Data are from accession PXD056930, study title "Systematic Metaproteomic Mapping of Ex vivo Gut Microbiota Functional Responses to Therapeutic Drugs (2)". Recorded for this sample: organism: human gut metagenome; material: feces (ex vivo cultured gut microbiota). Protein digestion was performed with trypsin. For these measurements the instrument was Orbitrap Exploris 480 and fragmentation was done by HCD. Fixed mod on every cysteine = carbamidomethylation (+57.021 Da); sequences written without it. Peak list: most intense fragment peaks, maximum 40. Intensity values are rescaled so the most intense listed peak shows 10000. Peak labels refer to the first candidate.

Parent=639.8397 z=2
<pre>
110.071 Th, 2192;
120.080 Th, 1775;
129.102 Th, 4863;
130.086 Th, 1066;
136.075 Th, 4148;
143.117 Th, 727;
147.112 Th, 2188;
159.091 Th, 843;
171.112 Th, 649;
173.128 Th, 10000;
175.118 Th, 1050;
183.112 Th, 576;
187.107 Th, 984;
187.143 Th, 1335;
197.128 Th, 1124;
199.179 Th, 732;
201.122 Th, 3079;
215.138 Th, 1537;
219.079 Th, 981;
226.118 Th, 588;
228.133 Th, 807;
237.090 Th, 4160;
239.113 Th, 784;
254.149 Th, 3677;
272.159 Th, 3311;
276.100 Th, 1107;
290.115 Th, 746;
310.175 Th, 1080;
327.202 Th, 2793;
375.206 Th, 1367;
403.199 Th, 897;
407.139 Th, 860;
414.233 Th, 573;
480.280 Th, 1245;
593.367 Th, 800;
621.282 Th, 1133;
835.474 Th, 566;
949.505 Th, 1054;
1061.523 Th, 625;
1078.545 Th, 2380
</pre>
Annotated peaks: 147.112 y1 +K | 310.175 y2 +Y | 480.280 y4 +GL | 593.367 y5 +L | 949.505 y8 +NNQ | 1078.545 y9 +E | 201.122 b2 +TV | 129.102 y1-H2O | 130.086 y1-NH3 | 1061.523 y9-NH3 | 183.112 b2-H2O | 173.128 a2 | 143.117 LG-CO internal | 171.112 LG internal | 136.075 imm(Y)
Suggested sequence: TVENNQLGLYK (prob. 99%)
PTMs: none
Elemental formula: C56H91N15O19
Calculated monoisotopic mass: 1277.6616 Da
Error: +2.6 ppm
Explained intensity: 49%
Termini: one end was not made by the enzyme